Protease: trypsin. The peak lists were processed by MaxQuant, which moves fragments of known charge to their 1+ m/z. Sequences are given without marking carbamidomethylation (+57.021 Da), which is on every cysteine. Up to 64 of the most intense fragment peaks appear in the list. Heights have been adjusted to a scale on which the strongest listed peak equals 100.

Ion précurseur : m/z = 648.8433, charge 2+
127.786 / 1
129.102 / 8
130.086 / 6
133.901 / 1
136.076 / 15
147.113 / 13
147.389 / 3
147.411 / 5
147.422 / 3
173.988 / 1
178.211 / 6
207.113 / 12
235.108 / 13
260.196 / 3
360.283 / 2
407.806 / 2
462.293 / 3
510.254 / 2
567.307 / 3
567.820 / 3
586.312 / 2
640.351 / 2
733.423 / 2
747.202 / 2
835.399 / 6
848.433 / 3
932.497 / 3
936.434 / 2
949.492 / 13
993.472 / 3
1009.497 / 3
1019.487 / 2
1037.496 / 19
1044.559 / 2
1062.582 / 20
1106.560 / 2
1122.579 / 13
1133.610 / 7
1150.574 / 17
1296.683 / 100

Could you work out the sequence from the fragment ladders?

The precursor has m/z 648.8433 and charge 2+, which gives a neutral mass of 1295.672 Da.

y ions, from the C-terminus, starting at water plus a proton (19.018):
y1 147.113: +128.095 = K
y2 260.196: +113.083 = L/I
y4 462.293: +202.097 = maybe A + M, or T + T; order not shown
y6 733.423: +271.130 = maybe D + R; order not shown
y7 848.433: +115.010 = D
y8 949.492: +101.059 = T
y9 1062.582: +113.090 = L/I
y10 1133.610: +71.028 = A
Gap from the last y ion to MH+: 163.07 = Y

Series: b; read from: N-terminus; start: a proton (1.007):
b2 235.108: +234.101 = maybe A + Y, or F + S, or H + P; order not shown
b? 835.399: +600.291 = an unresolved gap
b? 936.434: +101.035 = T
b? 1037.496: +101.062 = T
b? 1150.574: +113.078 = L/I
From the final b ion to the whole peptide (MH+ minus water): 128.09 = K

These singly charged ions give only part of the sequence: YALTD{271.130}TTLK. L is written for L/I.

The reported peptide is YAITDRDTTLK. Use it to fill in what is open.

- RD: calculated 271.128, observed 271.130
The peptide's calculated mass is 1295.672 Da.

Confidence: almost certain
Ions assigned: 147.113 is y_1, 260.196 is y_2, 462.293 is y_4, 733.423 is y_6, 848.433 is y_7, 949.492 is y_8, 1062.582 is y_9, 1133.610 is y_10, 567.307 is y_10(2+), 235.108 is b_2, 835.399 is b_7, 936.434 is b_8, 1037.496 is b_9, 1150.574 is b_10, 129.102 is y_1-H2O, 130.086 is y_1-NH3, 1044.559 is y_9-H2O, 1019.487 is b_9-H2O, 207.113 is a_2, 1009.497 is a_9, 1122.579 is a_10, 1296.683 is p, 136.076 is imm Y